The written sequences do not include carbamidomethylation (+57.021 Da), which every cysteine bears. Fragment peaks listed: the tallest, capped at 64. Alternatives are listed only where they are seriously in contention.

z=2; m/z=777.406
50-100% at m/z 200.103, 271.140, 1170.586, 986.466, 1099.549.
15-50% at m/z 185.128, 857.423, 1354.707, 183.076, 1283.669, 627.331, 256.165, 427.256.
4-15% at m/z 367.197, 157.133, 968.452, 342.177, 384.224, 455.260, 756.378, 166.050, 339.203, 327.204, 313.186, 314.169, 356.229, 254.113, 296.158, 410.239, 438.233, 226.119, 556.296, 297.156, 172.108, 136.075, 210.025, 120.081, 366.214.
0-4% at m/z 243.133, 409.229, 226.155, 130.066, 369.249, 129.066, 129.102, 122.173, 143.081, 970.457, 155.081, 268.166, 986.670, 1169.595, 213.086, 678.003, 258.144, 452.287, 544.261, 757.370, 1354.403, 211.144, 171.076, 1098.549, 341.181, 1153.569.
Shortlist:
#1 AQALAIETEAELER[Label:13C(6)15N(4)]	0.99
Modifications: a heavy SILAC label on R14 | Formula: C59[13C]6H110N14[15N]4O25 | Monoisotopic mass: 1552.7972 Da | Cleavages seen: 12 of 13 | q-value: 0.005 | Stretches of unproven order: A1-Q2
Annotated peaks: 172.108 [a2]; 183.076 [b2-NH3]; 185.128 [y1]; 200.103 [b2]; 243.133 [int IE]; 254.113 [b3-NH3]; 256.165 [int ALA]; 271.140 [b3]; 296.158 [y2-H2O]; 313.186 [int QAL]; 314.169 [y2]; 356.229 [a4]; 366.214 [b4-H2O]; 367.197 [b4-NH3]; 369.249 [int ALAI]; 384.224 [b4]; 427.256 [y3]; 438.233 [b5-NH3]; 455.260 [b5]; 556.296 [y4]; 627.331 [y5]; 756.378 [y6]; 857.423 [y7]; 968.452 [y8-H2O]; 986.466 [y8]; 1099.549 [y9]; 1153.569 [y10-NH3]; 1170.586 [y10]; 1283.669 [y11]; 1354.707 [y12]

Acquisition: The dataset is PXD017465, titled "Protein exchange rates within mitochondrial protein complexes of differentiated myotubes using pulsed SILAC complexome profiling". The sample was sourced from Mus musculus. Sample conditions: strain: C2C12; material: differentiated myotubes, mitochondrial fraction; treatment: pulsed SILAC heavy arginine and lysine; time: 6 hours labelling. Proteins were proteolysed with trypsin. The fragmentation method was HCD, and the measurements were made on Q Exactive.